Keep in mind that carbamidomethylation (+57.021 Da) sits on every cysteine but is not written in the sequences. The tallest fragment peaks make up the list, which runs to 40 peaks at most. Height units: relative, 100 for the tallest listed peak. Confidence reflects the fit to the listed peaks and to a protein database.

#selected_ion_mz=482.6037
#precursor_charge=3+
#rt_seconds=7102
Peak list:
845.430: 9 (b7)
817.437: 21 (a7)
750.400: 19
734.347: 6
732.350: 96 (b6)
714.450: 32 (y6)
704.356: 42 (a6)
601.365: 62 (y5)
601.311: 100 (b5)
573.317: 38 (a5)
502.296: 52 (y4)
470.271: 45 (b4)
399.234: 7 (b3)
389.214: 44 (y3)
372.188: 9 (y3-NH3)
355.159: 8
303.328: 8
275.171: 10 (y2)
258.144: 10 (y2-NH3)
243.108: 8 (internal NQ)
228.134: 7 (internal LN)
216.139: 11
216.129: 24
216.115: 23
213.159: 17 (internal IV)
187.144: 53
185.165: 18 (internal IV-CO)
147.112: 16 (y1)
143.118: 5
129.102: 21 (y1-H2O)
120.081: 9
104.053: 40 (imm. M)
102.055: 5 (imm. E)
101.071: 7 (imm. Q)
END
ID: RLEAMMIVLNQK
How sure: 99%
Alternative assignments: none close
PTMs: none
Molecular formula: C62H112N18O17S2
Precursor mass error: -0.1 ppm
Share of listed intensity explained: 81%
Source protein: ATP-dependent protease subunit HslV (hslV, B9L5M4)
Stretches of unproven order: R1-E3

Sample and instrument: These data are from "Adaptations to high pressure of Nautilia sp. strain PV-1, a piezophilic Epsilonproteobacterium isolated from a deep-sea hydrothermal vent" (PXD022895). The sample is from Nautilia sp. PV-1. Conditions of this sample: strain: PV-1; material: cells; genome: NZ_CP026530. Digestion enzyme: trypsin. For these measurements the instrument was Q Exactive HF.